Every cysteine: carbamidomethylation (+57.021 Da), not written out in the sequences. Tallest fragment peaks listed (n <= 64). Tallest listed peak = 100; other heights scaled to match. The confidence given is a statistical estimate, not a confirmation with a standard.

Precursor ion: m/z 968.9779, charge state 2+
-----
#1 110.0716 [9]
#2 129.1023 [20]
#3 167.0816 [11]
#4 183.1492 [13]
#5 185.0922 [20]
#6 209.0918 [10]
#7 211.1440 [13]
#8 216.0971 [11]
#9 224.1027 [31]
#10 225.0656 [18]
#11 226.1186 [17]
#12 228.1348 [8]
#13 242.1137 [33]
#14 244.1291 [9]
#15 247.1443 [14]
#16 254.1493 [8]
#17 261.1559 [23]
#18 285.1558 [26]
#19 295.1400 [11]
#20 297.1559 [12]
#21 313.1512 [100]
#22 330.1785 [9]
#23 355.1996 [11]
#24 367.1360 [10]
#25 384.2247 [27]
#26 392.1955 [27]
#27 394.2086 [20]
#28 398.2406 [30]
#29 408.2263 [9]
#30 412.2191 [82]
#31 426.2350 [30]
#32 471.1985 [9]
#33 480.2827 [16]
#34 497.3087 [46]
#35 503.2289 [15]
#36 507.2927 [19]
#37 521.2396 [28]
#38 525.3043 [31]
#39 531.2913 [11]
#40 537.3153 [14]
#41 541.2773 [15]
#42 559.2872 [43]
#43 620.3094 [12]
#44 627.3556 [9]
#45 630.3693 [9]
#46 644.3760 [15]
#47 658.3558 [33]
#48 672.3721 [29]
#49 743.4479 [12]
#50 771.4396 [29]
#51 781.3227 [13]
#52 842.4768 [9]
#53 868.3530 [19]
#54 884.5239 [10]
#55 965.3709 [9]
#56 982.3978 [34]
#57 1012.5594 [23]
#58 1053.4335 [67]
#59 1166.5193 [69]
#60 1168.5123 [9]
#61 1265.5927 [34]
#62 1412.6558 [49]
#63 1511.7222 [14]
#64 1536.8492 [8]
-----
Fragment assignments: 129.1023 (y1-H2O); 167.0816 (internal PS-H2O); 183.1492 (a2); 185.0922 (internal PS); 211.1440 (b2); 216.0971 (internal SGA); 224.1027 (internal PSG-H2O); 228.1348 (internal GAV); 242.1137 (internal PSG); 244.1291 (y2-NH3); 247.1443 (internal VF); 261.1559 (y2); 313.1512 (internal PSGA); 355.1996 (b4); 392.1955 (y3); 398.2406 (a5); 408.2263 (b5-H2O); 412.2191 (internal PSGAV); 426.2350 (b5); 497.3087 (a6); 503.2289 (y4-H2O); 507.2927 (b6-H2O); 521.2396 (y4); 525.3043 (b6); 559.2872 (internal PSGAVF); 620.3094 (y5); 644.3760 (a7); 672.3721 (b7); 743.4479 (a8); 771.4396 (b8); 884.5239 (b9); 965.3709 (y8-NH3); 982.3978 (y8); 1053.4335 (y9); 1166.5193 (y10); 1265.5927 (y11); 1412.6558 (y12); 1511.7222 (y13)
Likeliest peptide: LPSGAVFVIAN(+0.98)SCVEMNK
Confidence: 0.99
Error: -1.1 ppm | Share of listed intensity explained: 74% | Measured neutral mass: 1935.941 Da | Order not fixed by the main ion series: L1-P2, S3-G4, N11-C13, N17-K18

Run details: The sample originates from Homo sapiens. The protease used was trypsin. Fragmented by HCD.